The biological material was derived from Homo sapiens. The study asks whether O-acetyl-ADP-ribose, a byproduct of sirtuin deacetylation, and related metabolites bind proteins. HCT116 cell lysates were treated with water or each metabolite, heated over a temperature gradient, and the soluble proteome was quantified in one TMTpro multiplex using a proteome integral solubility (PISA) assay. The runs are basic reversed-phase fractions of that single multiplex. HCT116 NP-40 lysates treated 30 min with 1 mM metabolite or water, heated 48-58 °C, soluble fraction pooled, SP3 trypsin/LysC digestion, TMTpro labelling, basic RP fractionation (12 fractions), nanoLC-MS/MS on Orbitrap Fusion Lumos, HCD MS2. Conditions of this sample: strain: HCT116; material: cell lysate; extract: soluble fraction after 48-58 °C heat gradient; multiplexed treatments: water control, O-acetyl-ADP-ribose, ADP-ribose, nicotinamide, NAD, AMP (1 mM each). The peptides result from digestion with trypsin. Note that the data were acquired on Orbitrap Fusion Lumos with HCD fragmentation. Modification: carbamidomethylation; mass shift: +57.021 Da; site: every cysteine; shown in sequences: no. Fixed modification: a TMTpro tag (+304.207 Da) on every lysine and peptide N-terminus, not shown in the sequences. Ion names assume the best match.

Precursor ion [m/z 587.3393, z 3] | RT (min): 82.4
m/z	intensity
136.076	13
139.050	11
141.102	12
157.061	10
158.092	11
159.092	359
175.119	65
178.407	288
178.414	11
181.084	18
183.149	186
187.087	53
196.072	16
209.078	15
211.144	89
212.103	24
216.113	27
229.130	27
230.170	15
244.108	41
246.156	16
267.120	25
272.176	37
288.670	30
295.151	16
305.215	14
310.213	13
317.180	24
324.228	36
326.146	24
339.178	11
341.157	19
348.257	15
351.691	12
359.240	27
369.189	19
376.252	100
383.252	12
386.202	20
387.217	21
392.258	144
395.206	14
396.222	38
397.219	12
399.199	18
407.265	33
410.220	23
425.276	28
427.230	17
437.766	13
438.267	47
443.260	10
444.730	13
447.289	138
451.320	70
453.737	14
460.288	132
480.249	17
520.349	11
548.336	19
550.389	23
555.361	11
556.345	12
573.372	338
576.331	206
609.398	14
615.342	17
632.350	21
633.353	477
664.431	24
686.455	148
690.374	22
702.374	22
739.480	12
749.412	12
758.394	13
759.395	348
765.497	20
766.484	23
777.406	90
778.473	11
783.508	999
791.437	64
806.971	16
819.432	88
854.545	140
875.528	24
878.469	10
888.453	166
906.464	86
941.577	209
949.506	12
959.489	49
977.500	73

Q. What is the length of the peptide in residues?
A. Length: 14 residues.

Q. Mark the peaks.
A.
- 175.12: y1
- 246.16: y2
- 359.24: y3
- 460.29: y4
- 573.37: y5
- 686.46: y6
- 783.51: y7
- 392.26: y7²⁺
- 854.55: y8
- 941.58: y9
- 376.25: b1
- 447.29: b2
- 576.33: b3
- 633.35: b4
- 819.43: b5
- 906.46: b6
- 977.50: b7
- 158.09: y1-NH3
- 229.13: y2-NH3
- 443.26: y4-NH3
- 555.36: y5-H2O
- 556.35: y5-NH3
- 765.50: y7-H2O
- 766.48: y7-NH3
- 383.25: y7-H2O²⁺
- 615.34: b4-H2O
- 888.45: b6-H2O
- 959.49: b7-H2O
- 348.26: a1
- 548.34: a3
- 791.44: a5
- 878.47: a6
- 949.51: a7
- 183.15: internal-PI-CO
- 211.14: internal-PI
- 216.11: internal-GW-CO
- 244.11: internal-GW
- 324.23: internal-PIL
- 425.28: internal-PILT
- 609.40: internal-PILTLA
- 159.09: imm. W
- 305.22: intact tag

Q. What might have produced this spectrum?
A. AAEGWSAPILTLAR
Confidence: 99%

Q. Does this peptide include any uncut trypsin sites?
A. The peptide contains none.